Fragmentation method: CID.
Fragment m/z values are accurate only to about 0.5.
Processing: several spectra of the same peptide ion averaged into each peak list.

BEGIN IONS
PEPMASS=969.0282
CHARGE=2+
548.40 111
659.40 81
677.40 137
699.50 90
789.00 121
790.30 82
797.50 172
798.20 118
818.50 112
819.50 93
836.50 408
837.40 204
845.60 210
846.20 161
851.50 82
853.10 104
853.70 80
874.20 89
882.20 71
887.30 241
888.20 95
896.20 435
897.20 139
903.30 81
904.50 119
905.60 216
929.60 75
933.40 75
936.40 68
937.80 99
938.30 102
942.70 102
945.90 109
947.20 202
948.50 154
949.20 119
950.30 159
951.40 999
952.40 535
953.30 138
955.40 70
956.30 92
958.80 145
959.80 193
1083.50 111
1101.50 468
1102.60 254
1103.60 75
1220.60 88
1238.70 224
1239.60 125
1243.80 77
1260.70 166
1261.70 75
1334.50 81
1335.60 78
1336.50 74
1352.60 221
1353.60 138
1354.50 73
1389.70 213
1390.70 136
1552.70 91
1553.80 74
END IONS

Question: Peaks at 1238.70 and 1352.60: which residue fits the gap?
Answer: The distance between the peaks is 113.90, which fits the residue mass of asparagine (N), 114.04.

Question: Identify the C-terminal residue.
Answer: K (lysine).

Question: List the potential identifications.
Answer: {"LTEIKNHPTLIEYHTK": "almost certain"}

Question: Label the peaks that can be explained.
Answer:
548.40 y4
677.40 y5
699.50 b6
790.30 y6
797.50 y13^2
818.50 b7-H2O
836.50 b7
837.40 b7 isotope
845.60 b14^2
896.20 b15^2
903.30 y7
933.40 b8
959.80 precursor-H2O^2
1083.50 y9-H2O
1101.50 y9
1102.60 y9 isotope
1220.60 y10-H2O
1238.70 y10
1239.60 y10 isotope
1243.80 b11-NH3
1260.70 b11
1261.70 b11 isotope
1352.60 y11
1353.60 y11 isotope
1389.70 b12
1390.70 b12 isotope
1552.70 b13
1553.80 b13 isotope

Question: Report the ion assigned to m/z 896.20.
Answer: The peak at m/z 896.20 is the ion b15^2, which here means the first 15 residues (LTEIKNHPTLIEYHT), charge 2+.